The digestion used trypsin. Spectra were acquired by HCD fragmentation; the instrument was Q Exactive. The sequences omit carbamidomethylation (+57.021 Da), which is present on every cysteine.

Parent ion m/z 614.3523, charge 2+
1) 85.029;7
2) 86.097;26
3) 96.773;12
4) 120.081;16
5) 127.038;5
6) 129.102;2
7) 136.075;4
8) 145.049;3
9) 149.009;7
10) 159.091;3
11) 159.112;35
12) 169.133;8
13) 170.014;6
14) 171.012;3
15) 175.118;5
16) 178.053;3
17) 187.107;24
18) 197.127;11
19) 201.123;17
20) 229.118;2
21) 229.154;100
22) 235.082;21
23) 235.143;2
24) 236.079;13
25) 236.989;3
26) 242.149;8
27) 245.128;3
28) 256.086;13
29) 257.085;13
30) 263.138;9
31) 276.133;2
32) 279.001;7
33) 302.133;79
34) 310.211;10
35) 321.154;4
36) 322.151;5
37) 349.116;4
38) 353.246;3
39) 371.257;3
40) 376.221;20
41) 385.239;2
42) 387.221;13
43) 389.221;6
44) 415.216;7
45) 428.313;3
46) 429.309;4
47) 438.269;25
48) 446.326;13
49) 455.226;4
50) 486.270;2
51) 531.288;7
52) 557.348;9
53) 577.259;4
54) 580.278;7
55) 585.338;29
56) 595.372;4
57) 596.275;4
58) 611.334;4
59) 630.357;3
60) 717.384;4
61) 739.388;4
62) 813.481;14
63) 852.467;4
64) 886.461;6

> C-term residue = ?
Leucine or isoleucine, symbol L/I.

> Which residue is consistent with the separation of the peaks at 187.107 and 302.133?
The distance between the peaks is 115.026, which fits the residue mass of aspartate (D), 115.027.

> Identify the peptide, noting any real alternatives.
SVDIPVLQFPL 99%

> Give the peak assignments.
86.097 -> imm L/I | 120.081 -> imm F | 159.112 -> a2 | 169.133 -> internal PV-CO | 187.107 -> b2 | 197.127 -> internal PV | 201.123 -> internal DI-CO | 229.118 -> internal DI | 229.154 -> y2 | 242.149 -> internal LQ | 245.128 -> internal FP | 276.133 -> internal QF | 302.133 -> b3 | 310.211 -> internal IPV | 376.221 -> y3 | 387.221 -> a4 | 415.216 -> b4 | 438.269 -> internal PVLQ | 486.270 -> y4-H2O | 585.338 -> internal PVLQF | 611.334 -> b6 | 813.481 -> y7

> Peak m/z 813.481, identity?
The peak at m/z 813.481 comes from y7, that is, the last 7 residues (PVLQFPL), charge 1+.